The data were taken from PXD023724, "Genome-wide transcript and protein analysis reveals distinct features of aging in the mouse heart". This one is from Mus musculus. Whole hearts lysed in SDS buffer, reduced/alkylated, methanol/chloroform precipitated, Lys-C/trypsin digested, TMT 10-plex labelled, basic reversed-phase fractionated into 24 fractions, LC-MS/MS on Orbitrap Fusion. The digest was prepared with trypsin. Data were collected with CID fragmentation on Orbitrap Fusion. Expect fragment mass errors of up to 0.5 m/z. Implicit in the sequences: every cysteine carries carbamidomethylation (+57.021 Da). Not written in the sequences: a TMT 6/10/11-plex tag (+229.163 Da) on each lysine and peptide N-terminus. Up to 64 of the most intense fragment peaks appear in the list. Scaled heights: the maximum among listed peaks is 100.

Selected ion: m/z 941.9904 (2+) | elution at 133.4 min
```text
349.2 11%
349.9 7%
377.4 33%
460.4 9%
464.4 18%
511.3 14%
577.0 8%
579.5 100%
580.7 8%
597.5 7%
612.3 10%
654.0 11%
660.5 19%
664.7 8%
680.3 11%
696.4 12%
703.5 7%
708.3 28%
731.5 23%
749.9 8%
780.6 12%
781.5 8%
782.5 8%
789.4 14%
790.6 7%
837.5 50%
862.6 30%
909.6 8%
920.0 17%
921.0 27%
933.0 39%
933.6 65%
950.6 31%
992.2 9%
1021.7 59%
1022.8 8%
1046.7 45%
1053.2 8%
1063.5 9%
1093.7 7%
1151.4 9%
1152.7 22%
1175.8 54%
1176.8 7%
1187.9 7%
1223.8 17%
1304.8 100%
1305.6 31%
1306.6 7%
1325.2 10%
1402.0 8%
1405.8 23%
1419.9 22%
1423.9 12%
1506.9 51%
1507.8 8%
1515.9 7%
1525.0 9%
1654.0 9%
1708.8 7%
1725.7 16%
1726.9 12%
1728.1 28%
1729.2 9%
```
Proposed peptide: FSN[Deamidated]EEIAMATVTALR
Assignment confidence: 0.99
Chemical formula: C79[13C]4H136N19[15N]O27S; Calculated mass: 1881.9709 Da; Precursor error: -2.5 ppm; Matched intensity: 69%; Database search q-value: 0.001; Precursor neutral mass: 1881.966 Da; Order taken from the database: T10-V11, A13-L14
Assignments: 1304.8 (y12); 579.5 (b3); 933.6 (y9); 1021.7 (b7); 1175.8 (y11); 1506.9 (y14); 837.5 (b5); 1046.7 (y10); 933.0 (parent-18^2); 377.4 (b1); 950.6 (b6); 862.6 (y8); 708.3 (b4); 731.5 (y7); 1405.8 (b11-18); 1419.9 (y13); 1152.7 (b8); 660.5 (y6); 464.4 (b2); 1223.8 (b9); 1423.9 (b11); 349.2 (a1); 1525.0 (b12); 460.4 (y4); 1022.8 (b7 iso1); 1708.8 (b14); 1176.8 (y11 iso1)